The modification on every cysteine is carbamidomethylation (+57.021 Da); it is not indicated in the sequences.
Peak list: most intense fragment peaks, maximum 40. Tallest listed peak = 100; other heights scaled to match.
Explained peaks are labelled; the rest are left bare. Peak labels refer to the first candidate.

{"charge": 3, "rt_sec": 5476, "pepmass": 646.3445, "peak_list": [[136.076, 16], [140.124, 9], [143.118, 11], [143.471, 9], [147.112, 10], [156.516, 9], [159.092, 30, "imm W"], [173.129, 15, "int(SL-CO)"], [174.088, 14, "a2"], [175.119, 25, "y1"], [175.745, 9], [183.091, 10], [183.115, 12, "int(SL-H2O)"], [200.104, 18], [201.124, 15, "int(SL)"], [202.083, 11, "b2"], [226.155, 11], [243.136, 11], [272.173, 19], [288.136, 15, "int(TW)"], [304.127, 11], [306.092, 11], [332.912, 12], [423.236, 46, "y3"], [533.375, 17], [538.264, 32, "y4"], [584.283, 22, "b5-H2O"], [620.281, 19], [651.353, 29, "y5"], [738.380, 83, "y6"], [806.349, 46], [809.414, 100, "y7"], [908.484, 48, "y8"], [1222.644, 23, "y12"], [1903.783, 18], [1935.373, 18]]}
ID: NSLTWIGGSIVASLDTFR (prob. 0.99)
Modifications: none | Elemental formula: C87H137N23O27 | Monoisotopic mass: 1936.0054 Da | Explained intensity: 64% | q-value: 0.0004 | Neutral mass: 1936.012 Da | Stretches of unproven order: N1-S2, L3-I6, G7-I10, T16-F17

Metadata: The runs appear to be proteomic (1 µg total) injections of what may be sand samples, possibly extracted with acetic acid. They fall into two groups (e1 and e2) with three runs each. The proteins underwent trypsin digestion. Precursor fragmentation: HCD.